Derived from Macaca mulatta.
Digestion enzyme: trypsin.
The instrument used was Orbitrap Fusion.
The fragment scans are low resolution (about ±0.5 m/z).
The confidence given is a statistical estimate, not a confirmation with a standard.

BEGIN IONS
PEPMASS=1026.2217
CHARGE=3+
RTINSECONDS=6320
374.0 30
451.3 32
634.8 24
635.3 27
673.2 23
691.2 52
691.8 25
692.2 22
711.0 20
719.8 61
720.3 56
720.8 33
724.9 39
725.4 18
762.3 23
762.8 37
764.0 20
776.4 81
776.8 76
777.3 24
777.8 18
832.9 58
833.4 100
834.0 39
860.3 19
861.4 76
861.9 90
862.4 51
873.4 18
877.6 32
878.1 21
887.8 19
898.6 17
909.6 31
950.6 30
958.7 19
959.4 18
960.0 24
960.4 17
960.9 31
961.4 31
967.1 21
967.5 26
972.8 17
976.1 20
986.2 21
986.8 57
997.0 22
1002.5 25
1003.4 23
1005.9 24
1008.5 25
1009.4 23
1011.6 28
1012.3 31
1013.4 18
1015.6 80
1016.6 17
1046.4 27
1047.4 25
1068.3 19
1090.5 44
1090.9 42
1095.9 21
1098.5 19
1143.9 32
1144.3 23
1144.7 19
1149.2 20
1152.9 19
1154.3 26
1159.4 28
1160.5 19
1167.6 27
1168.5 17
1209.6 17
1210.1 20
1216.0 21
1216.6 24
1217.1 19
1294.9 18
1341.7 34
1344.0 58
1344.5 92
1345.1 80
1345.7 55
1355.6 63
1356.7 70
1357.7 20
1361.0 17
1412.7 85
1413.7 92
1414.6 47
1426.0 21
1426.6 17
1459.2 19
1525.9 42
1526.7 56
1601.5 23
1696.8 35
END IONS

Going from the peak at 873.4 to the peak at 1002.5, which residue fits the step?
Measured gap 129.1 versus residue mass 129.0: a match to glutamate (E).

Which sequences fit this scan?
1. [+304.2071]-ERGPEEEHLGILGPVIWAEVGDTIR	secure

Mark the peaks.
634.8 (b8^2), 691.2 (b9^2), 719.8 (b10^2), 776.4 (b11^2), 833.4 (b12^2), 860.3 (y8), 861.9 (b13^2), 873.4 (b5), 950.6 (b15-H2O^2), 960.0 (b15^2), 1002.5 (b6), 1046.4 (y9), 1159.4 (y10), 1160.5 (y10 isotope), 1167.6 (y21^2), 1209.6 (b19^2), 1216.0 (y22^2), 1344.5 (b22^2), 1355.6 (y12), 1412.7 (y13), 1413.7 (y13 isotope), 1525.9 (y14)

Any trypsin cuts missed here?
1 in total, after R2.

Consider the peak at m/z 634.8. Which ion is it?
The peak at m/z 634.8 belongs to b8^2, i.e. the first 8 residues (ERGPEEEH), charge 2+.

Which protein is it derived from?
Ceruloplasmin (CP, F7GFB4), residues 438 to 462 (shared; other genes: 1).